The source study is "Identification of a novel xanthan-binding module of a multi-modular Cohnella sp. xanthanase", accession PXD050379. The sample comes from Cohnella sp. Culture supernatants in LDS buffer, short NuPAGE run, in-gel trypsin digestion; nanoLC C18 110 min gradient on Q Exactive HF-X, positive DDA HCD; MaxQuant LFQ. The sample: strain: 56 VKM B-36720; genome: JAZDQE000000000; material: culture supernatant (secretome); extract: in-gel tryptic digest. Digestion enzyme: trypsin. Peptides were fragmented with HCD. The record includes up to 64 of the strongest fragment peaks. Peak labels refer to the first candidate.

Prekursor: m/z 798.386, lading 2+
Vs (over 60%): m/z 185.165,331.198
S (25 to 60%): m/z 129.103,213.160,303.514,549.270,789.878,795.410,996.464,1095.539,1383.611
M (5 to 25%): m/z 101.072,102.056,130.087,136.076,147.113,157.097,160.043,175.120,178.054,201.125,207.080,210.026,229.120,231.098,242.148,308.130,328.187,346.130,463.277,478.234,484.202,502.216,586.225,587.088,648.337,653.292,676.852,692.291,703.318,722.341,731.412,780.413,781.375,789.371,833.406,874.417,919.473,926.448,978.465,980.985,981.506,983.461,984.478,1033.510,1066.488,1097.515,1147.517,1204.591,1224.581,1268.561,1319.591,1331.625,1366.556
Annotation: y1 at 147.113, y3 at 331.198, y4 at 478.234, y5 at 549.270, y6 at 648.337, y7 at 795.410, y8 at 926.448, y9 at 983.461, y10 at 1097.515, y13 at 1383.611, b2 at 213.160, b3 at 328.187, y1-H2O at 129.103, y1-NH3 at 130.087, y7-CH4SO at 731.412, y9-CH4SO at 919.473, y10-CH4SO at 1033.510, b7-NH3 at 653.292, a2 at 185.165, prec-H2O 2+ at 789.371, int. ID-CO at 201.125, int. ID at 229.120
Best hit: VIDGNNGMFVAM[Oxidation]PSK
Confidence: 99%
Competing matches: nothing close
Elemental formula: C68H110N18O22S2
Calculated monoisotopic mass: 1594.7483 Da
Intensity explained: 49%
Bonds covered: 11 of 14
Order taken from the database: V1-I2, G4-N5, P13-S14